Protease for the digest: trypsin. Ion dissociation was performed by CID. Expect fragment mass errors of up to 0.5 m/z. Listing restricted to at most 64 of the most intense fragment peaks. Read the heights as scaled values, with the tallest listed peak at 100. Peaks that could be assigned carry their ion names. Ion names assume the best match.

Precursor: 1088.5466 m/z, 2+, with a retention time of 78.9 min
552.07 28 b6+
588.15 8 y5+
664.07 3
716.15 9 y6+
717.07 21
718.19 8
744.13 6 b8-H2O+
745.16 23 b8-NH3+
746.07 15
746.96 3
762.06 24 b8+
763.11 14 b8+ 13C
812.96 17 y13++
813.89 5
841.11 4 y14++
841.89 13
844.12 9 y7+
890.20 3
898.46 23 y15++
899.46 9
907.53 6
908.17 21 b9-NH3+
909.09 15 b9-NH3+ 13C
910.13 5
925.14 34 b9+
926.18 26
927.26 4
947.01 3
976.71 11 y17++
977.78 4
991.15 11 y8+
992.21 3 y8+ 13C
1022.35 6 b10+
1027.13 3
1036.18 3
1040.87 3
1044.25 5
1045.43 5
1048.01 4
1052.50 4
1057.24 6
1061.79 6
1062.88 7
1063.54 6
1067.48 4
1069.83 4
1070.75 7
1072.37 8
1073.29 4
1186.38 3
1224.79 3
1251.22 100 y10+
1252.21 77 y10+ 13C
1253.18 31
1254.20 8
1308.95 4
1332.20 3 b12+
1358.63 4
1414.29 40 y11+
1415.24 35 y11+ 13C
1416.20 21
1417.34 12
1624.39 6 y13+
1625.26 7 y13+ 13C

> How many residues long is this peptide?
A total of 19 residues.

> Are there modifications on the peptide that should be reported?
Yes. Modification(s): cyclisation to pyroglutamate on the N-terminus.

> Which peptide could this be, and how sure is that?
[Gln->pyro-Glu]-QIGVNGPIYPYFQQGQLDR (prob. 99%)

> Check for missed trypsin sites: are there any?
No, none.

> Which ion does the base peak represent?
Ion y10+ is the peak at m/z 1251.22: the last 10 residues (PYFQQGQLDR), charge 1+.

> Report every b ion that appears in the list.
b6, b8, b9, b10 and b12.